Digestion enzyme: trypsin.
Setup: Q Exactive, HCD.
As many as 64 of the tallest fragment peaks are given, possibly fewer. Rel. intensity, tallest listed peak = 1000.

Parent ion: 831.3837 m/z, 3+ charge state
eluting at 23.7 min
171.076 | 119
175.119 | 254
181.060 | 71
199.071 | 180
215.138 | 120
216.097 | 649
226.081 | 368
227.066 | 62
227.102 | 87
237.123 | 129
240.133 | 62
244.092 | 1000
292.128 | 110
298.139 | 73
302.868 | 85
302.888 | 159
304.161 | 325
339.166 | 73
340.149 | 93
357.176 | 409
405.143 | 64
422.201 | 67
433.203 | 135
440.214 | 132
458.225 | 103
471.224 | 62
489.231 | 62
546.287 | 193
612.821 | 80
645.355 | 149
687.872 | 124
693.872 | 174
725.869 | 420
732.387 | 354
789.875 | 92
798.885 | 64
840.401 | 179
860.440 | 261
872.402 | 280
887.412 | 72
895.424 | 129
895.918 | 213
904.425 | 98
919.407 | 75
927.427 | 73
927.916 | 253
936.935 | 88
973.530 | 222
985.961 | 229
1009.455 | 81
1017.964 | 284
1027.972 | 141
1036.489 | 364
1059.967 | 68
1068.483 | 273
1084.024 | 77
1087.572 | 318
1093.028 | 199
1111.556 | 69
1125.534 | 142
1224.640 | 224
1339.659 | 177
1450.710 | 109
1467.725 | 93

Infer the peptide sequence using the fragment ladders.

From precursor m/z 831.3837 and charge 3+, the neutral mass comes to 2491.129 Da.

y series, C-terminal end first, starting from the mass of water plus a proton (19.018):
y1 175.119: +156.101 = R
y2 304.161: +129.042 = E
y3 433.203: +129.042 = possibly E
y4 546.287: +113.084 = L/I
y5 645.355: +99.068 = V
y6 732.387: +87.032 = S
y7 860.440: +128.053 = Q
y8 973.530: +113.090 = L/I
y9 1087.572: +114.042 = N
y10 1224.640: +137.068 = H
y11 1339.659: +115.019 = D
y12 1467.725: +128.066 = Q
End of the y ladder to MH+: 1024.41 = a gap (residues unknown)

b series, read from the N-terminus, beginning at a proton (1.007):
b2 244.092: +243.085 = a gap that fits D + Q, or E + N, or G + W (order open)
b3 357.176: +113.084 = L/I
b4 458.225: +101.049 = T

Across the two ladders, b 458.225 to the complement of y 1467.725: 567.19 = a gap (residues unknown)

What the steps support is [243.085]LT[567.19]QDHNLQSVL[129.042]ER; they leave the rest open. L = Leu or Ile.

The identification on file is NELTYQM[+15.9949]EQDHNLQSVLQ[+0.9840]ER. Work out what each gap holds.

NE weighs 243.086, for the gap of 243.085.
YQM[+15.9949]E weighs 567.200, for the gap of 567.19.
Q[+0.9840] weighs 129.043, for the gap of 129.042.
The whole peptide comes to 2491.129 Da, against 2491.129 measured.

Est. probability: 0.99
Peak labels: y1 (175.119) | internal-LT (215.138) | a2 (216.097) | b2-H2O (226.081) | b2-NH3 (227.066) | b2 (244.092) | internal-YQ (292.128) | y2 (304.161) | b3-H2O (339.166) | b3-NH3 (340.149) | b3 (357.176) | internal-QM[+15.9949]E (405.143) | y3 (433.203) | b4-H2O (440.214) | b4 (458.225) | y4 (546.287) | y10^2 (612.821) | y5 (645.355) | y6 (732.387) | y13-H2O^2 (789.875) | y13^2 (798.885) | y14-CH4SO^2 (840.401) | y7 (860.440) | y14^2 (872.402) | y15-H2O^2 (927.427) | y15-NH3^2 (927.916) | y8 (973.530) | y16-CH4SO^2 (985.961) | y16-NH3^2 (1009.455) | y16^2 (1017.964) | y17-CH4SO^2 (1036.489) | y17-NH3^2 (1059.967) | y17^2 (1068.483) | y9 (1087.572) | y10 (1224.640) | y11 (1339.659) | y12 (1467.725)